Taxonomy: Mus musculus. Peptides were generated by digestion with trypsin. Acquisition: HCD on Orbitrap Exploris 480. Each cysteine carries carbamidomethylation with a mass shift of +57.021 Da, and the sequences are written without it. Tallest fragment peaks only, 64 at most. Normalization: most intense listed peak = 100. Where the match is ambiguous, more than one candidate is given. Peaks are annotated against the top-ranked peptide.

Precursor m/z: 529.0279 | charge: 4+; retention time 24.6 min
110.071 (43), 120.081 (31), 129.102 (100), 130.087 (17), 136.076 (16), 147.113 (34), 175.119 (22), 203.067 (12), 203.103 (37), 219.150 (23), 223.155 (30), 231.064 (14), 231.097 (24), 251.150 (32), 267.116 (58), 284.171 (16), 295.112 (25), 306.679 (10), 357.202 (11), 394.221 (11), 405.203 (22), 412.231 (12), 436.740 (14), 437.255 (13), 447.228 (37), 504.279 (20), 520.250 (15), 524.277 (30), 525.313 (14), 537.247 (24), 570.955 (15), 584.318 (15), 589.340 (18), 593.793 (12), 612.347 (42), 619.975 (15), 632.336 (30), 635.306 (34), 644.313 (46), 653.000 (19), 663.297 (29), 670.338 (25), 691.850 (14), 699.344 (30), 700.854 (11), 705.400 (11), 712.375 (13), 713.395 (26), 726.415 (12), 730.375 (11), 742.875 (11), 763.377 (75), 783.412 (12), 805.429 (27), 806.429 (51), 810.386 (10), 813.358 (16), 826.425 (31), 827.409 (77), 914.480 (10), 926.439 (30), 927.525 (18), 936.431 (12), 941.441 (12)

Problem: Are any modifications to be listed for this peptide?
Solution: No, nothing to report.

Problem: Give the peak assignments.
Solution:
110.071: imm H
129.102: y1-H2O
130.087: y1-NH3
147.113: y1
284.171: y2
306.679: y5++
357.202: y6++
394.221: y3-H2O
412.231: y3
437.255: SVHI internal
525.313: y4
537.247: b11++
589.340: y10++
593.793: b12++
612.347: y5
635.306: b13-H2O++
644.313: b13++
663.297: b7
691.850: b14-H2O++
700.854: b14++
713.395: y6
742.875: b15-NH3++
783.412: y14++
927.525: y8
936.431: b10

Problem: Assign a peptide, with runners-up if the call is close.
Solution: KASSSSDSSVHITLTSIQHK, 0.99